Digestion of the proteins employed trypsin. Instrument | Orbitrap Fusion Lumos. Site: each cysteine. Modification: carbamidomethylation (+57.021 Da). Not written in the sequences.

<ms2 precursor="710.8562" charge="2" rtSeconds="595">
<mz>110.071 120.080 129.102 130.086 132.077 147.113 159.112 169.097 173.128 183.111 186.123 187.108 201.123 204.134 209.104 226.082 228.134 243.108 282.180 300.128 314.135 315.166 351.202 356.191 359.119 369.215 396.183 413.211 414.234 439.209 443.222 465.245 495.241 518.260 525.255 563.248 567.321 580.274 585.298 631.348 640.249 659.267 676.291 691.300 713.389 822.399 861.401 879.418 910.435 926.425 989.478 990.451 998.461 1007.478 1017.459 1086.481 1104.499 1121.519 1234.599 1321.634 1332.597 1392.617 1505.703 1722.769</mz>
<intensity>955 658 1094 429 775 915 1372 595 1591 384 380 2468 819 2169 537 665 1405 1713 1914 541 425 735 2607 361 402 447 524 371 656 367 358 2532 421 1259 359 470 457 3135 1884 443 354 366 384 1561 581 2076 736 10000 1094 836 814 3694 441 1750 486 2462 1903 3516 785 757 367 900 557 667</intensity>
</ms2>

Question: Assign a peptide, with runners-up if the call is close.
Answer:
#1 VSLNQGIEDNFGK - 99%

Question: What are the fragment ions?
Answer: {"147.113": "y1", "204.134": "y2", "351.202": "y3", "465.245": "y4", "580.274": "y5", "822.399": "y7", "879.418": "y8", "1007.478": "y9", "1121.519": "y10", "1234.599": "y11", "1321.634": "y12", "187.108": "b2", "414.234": "b4", "129.102": "y1-H2O", "130.086": "y1-NH3", "186.123": "y2-H2O", "563.248": "y5-NH3", "691.300": "y6-H2O", "861.401": "y8-H2O", "990.451": "y9-NH3", "495.241": "y9-H2O²⁺", "1104.499": "y10-NH3", "169.097": "b2-H2O", "282.180": "b3-H2O", "159.112": "a2", "173.128": "internal SL-CO", "183.111": "internal SL-H2O", "201.123": "internal SL", "228.134": "internal LN", "243.108": "internal NQ", "300.128": "internal NQG", "315.166": "internal SLN", "356.191": "internal LNQ", "359.119": "internal EDN", "413.211": "internal LNQG", "443.222": "internal SLNQ", "120.080": "imm(F)"}

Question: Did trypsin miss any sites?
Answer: Zero.

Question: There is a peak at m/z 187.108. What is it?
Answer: The ion b2 gives the peak at m/z 187.108; it corresponds to the first 2 residues (VS), charge 1+.

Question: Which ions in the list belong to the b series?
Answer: b2 and b4.